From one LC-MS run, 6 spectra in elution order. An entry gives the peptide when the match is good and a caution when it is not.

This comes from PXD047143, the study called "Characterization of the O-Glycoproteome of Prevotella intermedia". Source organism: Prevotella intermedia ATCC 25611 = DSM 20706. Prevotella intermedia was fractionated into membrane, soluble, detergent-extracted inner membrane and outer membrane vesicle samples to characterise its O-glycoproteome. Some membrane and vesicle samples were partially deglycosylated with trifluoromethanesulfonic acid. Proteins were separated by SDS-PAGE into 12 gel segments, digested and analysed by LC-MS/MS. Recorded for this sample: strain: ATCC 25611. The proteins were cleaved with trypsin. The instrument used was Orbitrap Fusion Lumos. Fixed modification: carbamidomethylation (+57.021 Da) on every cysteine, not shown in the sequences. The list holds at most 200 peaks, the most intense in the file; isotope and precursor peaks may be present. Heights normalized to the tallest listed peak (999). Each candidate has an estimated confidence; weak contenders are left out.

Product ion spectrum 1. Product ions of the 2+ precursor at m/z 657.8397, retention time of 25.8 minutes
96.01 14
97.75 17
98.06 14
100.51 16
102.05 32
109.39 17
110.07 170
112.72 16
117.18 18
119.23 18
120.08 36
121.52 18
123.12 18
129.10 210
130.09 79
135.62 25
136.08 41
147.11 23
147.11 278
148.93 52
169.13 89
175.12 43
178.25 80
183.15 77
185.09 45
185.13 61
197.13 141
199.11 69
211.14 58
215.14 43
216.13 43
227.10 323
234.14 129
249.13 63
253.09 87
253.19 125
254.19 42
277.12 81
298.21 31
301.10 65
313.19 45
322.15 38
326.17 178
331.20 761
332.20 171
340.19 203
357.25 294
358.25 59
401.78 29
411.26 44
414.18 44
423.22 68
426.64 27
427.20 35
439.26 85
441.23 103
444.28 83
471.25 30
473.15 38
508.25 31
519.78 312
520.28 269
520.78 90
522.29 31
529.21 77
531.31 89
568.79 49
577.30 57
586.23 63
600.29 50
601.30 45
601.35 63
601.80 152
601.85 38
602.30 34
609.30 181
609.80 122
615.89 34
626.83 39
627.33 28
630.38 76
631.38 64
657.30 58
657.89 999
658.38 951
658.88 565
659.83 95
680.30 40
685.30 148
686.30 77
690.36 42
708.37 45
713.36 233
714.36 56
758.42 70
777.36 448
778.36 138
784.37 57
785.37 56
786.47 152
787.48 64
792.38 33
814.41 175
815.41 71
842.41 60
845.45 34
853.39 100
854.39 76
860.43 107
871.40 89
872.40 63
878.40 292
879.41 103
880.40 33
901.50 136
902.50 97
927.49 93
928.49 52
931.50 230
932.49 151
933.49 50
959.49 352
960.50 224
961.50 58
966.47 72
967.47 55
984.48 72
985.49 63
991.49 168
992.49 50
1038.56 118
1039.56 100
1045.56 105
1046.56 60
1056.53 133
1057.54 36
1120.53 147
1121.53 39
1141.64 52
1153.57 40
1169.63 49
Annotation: 110.07: immonium H, 129.10: y1-H2O, 130.09: y1-NH3, 147.11: y1, 216.13: y2-H2O, 234.14: y2, 249.13: a2, 277.12: b2, 313.19: y3-H2O, 331.20: y3, 332.20: y3 isotope, 414.18: b3, 427.20: b8-H2O++, 444.28: y4, 519.78: y10++, 520.28: y10++ isotope, 520.78: y10++ 2nd isotope, 529.21: b4, 531.31: y5, 586.23: b5, 630.38: y6, 631.38: y6 isotope, 657.30: a6, 685.30: b6, 686.30: b6 isotope, 784.37: b7, 785.37: b7 isotope, 786.47: y8, 787.48: y8 isotope, 853.39: b8-H2O, 854.39: b8-H2O isotope, 871.40: b8, 872.40: b8 isotope, 901.50: y9, 902.50: y9 isotope, 966.47: b9-H2O, 967.47: b9-H2O isotope, 984.48: b9, 985.49: b9 isotope, 1038.56: y10, 1039.56: y10 isotope
Assignment: LM(+31.99)HDGVVSLPSK
P(correct): 90%
Precursor mass error: -0.1 ppm
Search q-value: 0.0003
Stretches of unproven order: L1-M2

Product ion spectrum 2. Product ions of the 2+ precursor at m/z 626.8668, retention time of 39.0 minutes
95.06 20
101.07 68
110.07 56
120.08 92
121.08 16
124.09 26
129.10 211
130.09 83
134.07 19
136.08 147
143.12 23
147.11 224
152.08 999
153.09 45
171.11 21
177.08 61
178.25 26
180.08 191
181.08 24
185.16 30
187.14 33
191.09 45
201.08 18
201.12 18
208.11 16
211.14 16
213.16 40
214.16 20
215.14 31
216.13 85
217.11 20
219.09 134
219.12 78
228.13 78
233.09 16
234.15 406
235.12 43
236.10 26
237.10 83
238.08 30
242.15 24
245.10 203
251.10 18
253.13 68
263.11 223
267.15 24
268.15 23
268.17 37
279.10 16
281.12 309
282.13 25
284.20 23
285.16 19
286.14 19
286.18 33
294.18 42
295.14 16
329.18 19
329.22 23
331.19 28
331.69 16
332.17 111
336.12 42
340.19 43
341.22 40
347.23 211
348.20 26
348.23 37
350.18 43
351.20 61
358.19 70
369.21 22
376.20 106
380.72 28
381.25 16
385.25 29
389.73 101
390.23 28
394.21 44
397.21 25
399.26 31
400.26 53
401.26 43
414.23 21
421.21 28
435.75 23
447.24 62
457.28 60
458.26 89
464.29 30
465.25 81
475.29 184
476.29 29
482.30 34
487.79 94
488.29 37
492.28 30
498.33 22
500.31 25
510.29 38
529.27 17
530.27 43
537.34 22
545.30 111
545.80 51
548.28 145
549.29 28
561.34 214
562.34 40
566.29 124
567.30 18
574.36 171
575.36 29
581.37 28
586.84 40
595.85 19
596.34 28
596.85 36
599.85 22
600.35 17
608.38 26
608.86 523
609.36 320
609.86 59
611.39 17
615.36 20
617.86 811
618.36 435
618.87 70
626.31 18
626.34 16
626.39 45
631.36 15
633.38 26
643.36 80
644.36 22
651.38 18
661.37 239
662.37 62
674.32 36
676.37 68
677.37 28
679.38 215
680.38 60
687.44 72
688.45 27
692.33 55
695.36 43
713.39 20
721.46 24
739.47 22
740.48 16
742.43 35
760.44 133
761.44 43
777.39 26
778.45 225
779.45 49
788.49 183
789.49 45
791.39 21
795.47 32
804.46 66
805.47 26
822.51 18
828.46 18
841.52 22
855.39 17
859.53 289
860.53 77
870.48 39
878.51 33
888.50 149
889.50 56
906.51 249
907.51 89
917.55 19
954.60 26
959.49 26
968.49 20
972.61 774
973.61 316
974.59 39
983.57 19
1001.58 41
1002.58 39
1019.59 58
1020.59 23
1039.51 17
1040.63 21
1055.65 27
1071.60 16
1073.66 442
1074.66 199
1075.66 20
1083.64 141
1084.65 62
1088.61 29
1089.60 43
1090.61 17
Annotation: 101.07: immonium Q, 110.07: immonium H, 129.10: y1-H2O, 130.09: y1-NH3, 147.11: y1, 152.08: a1, 153.09: a1 isotope, 180.08: b1, 181.08: b1 isotope, 185.16: int(IV-CO), 187.14: int(TL-CO), 201.12: int(LS), 213.16: int(IV), 214.16: int(QL-CO), 215.14: int(TL), 216.13: y2-H2O, 228.13: int(VQ), 234.15: y2, 242.15: int(QL), 253.13: a2, 263.11: b2-H2O, 268.17: int(TLA-H2O), 281.12: b2, 282.13: b2 isotope, 286.18: int(TLA), 329.18: int(QLS), 329.22: y3-H2O, 331.19: b6-H2O++, 331.69: b6-H2O++ isotope, 340.19: b6++, 341.22: int(IVQ), 347.23: y3, 348.23: y3 isotope, 376.20: b3-H2O, 380.72: b7-H2O++, 385.25: int(ATIV), 389.73: b7++, 390.23: b7++ isotope, 394.21: b3, 399.26: int(LATI), 447.24: b4-H2O, 457.28: y4-H2O, 458.26: y4-NH3, 465.25: b4, 475.29: y4, 476.29: y4 isotope, 510.29: b9++, 545.30: b10-NH3++, 545.80: b10-NH3++ isotope, 548.28: b5-H2O, 549.29: b5-H2O isotope, 566.29: b5, 567.30: b5 isotope, 574.36: y5, 575.36: y5 isotope, 617.86: precursor-H2O++, 618.36: precursor-H2O++ isotope, 618.87: precursor-H2O++ 2nd isotope, 651.38: a6, 661.37: b6-H2O, 662.37: b6-H2O isotope, 679.38: b6, 680.38: b6 isotope, 687.44: y6, 688.45: y6 isotope, 760.44: b7-H2O, 761.44: b7-H2O isotope, 778.45: b7, 779.45: b7 isotope, 788.49: y7, 789.49: y7 isotope, 841.52: y8-H2O, 859.53: y8, 860.53: y8 isotope, 878.51: a8, 888.50: b8-H2O, 889.50: b8-H2O isotope, 906.51: b8, 907.51: b8 isotope, 954.60: y9-H2O, 972.61: y9, 973.61: y9 isotope, 1001.58: b9-H2O, 1002.58: b9-H2O isotope, 1019.59: b9, 1020.59: b9 isotope, 1055.65: y10-H2O, 1073.66: y10, 1074.66: y10 isotope, 1075.66: y10 2nd isotope, 1088.61: b10-H2O, 1089.60: b10-NH3, 1090.61: b10-NH3 isotope
Assignment: (+42.01)-HTLATIVQLSK
P(correct): 75%
Not ruled out: something unlisted (prob. 25%)

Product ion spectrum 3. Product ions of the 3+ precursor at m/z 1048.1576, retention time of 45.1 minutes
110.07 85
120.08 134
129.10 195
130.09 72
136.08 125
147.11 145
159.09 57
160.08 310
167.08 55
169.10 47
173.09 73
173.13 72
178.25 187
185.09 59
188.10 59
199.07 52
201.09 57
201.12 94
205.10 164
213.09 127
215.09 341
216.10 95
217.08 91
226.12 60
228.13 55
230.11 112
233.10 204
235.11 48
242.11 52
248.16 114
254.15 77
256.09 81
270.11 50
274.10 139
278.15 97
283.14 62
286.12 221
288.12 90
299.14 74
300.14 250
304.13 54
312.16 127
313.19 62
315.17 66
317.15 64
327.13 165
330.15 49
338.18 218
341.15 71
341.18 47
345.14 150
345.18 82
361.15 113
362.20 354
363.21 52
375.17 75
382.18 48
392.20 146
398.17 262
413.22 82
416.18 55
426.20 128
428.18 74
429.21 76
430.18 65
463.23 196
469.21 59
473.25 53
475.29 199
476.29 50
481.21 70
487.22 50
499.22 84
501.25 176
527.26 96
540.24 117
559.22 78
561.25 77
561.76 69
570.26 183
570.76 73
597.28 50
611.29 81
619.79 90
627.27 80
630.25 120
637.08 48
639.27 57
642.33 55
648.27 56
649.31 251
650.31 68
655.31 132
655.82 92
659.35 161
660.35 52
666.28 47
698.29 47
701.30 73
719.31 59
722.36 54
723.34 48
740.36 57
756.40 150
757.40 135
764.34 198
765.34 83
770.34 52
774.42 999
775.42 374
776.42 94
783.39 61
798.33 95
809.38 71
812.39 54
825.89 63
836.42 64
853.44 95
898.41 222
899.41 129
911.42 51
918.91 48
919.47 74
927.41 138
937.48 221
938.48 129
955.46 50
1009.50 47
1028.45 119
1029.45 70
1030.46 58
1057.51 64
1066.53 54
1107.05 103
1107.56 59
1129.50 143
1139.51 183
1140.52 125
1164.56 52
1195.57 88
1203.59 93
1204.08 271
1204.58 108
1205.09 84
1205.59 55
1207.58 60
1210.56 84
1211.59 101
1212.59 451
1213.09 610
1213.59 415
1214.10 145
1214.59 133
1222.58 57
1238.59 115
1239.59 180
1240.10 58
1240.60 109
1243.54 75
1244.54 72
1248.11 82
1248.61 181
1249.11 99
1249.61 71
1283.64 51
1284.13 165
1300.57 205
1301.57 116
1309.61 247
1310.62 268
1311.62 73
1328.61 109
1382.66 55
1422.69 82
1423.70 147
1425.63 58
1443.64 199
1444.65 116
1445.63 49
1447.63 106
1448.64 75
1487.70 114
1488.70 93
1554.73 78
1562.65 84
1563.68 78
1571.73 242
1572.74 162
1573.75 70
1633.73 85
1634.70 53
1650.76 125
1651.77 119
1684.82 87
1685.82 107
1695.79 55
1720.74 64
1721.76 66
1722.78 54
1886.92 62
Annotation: 110.07: immonium H, 120.08: immonium F, 129.10: y1-H2O, 130.09: y1-NH3, 136.08: immonium Y, 147.11: y1, 159.09: immonium W, 173.13: a2, 201.12: b2, 228.13: int(GVA), 242.11: int(PSG), 256.09: int(SAD-H2O), 274.10: int(SAD), 278.15: y2, 283.14: int(PAN), 299.14: int(NTT-H2O), 315.17: int(SGVA), 317.15: int(NTT), 327.13: int(NDP), 338.18: b3, 341.18: int(PSGV), 375.17: y3-NH3, 392.20: y3, 398.17: int(PAND), 463.23: y4, 473.25: a4, 501.25: b4, 561.25: b11-H2O++, 561.76: b11-H2O++ isotope, 570.26: b11++, 570.76: b11++ isotope, 619.79: b12++, 649.31: y5, 650.31: y5 isotope, 655.31: b13++, 655.82: b13++ isotope, 764.34: y6, 765.34: y6 isotope, 783.39: b7, 898.41: b8, 899.41: b8 isotope, 927.41: y7, 1028.45: y8, 1029.45: y8 isotope, 1030.46: y8 2nd isotope, 1129.50: y9, 1139.51: b11, 1140.52: b11 isotope, 1238.59: b12, 1243.54: y10, 1244.54: y10 isotope, 1300.57: y11, 1301.57: y11 isotope, 1309.61: b13, 1310.62: b13 isotope, 1311.62: b13 2nd isotope, 1422.69: b14, 1447.63: y12, 1448.64: y12 isotope, 1562.65: y13, 1695.79: b17, 1720.74: y15
Assignment: TVHYPANDPSGVAISADFGNTTYDWANMK
P(correct): 90%
Precursor mass error: +11.8 ppm
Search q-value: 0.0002
Stretches of unproven order: T1-V2, P5-N7, P9-G11, S15-A16

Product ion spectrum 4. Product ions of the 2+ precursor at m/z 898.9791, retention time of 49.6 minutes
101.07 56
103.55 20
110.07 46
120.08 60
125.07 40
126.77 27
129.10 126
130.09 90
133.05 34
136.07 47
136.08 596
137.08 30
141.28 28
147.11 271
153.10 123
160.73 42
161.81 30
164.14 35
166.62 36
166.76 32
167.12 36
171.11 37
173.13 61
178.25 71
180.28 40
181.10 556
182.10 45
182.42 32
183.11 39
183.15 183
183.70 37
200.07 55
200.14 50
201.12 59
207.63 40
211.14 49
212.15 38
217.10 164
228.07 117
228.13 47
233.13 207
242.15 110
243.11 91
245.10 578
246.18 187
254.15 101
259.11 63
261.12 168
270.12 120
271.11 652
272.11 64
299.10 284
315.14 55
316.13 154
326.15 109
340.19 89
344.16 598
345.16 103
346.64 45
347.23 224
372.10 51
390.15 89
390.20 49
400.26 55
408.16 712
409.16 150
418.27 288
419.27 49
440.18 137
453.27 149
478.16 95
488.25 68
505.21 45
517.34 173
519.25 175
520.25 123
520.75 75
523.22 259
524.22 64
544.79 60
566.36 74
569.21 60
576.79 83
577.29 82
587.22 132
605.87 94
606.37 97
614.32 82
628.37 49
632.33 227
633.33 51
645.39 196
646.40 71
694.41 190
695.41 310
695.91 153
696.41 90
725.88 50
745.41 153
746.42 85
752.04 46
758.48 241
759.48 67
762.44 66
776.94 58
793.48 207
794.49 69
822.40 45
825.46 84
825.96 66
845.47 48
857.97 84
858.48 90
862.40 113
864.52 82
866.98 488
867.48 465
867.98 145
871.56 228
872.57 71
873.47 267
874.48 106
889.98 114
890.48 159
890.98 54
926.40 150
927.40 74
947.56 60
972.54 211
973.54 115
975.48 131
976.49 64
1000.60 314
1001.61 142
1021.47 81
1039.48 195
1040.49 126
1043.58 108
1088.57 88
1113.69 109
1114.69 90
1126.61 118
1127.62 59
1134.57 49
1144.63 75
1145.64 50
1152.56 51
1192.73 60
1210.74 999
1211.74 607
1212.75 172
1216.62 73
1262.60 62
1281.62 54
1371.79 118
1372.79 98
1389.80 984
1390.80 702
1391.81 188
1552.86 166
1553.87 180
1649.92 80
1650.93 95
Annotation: none
Assignment: unidentified

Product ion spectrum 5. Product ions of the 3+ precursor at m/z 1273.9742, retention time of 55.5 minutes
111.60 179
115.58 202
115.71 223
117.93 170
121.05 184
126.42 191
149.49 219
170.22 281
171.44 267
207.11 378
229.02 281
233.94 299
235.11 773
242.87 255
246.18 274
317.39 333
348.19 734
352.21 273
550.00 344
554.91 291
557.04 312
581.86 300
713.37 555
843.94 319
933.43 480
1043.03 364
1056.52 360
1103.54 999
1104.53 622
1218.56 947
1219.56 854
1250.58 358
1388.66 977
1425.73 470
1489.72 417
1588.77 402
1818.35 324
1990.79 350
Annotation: 207.11: a2, 235.11: b2, 246.18: y2, 348.19: b3, 713.37: b13++, 933.43: y8, 1043.03: b19++, 1103.54: y10, 1218.56: y11, 1219.56: y11 isotope, 1388.66: y13, 1425.73: b13, 1489.72: y14, 1588.77: y15
Assignment: AYIIGHDGLDKLEILFNGDFVTGIN(+0.98)GINNNDTEVK
P(correct): 90%
Precursor mass error: +0.1 ppm
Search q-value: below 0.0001
Stretches of unproven order: A1-Y2, I4-E13, I14-D19, G23-I24, G26-I27, N28-E33, V34-K35

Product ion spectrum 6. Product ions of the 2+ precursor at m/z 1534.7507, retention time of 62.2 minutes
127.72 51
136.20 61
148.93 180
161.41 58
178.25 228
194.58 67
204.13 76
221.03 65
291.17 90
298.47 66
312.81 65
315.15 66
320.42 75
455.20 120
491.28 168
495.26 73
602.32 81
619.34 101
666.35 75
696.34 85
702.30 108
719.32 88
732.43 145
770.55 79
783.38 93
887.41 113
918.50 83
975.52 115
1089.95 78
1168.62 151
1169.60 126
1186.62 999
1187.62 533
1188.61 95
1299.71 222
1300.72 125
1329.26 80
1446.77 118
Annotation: 204.13: y2, 291.17: y3, 455.20: int(PNGW), 491.28: y5, 602.32: y6-NH3, 619.34: y6, 696.34: int(PNGWLQ), 702.30: b7-NH3, 719.32: b7, 732.43: y7, 887.41: b9-H2O, 918.50: y8, 975.52: y9, 1168.62: y11-H2O, 1169.60: y11-NH3, 1186.62: y11, 1187.62: y11 isotope, 1299.71: y12, 1300.72: y12 isotope, 1446.77: y13
Assignment: AMGMTNLSVN(+0.98)GTDNLTFLPNGWLQSLSGK with an M+1 precursor
P(correct): 70%
Not ruled out: AMGMTNLSVNGTDN(+0.98)LTFLPNGWLQSLSGK with an M+1 precursor (prob. 15%); something unlisted (prob. 15%)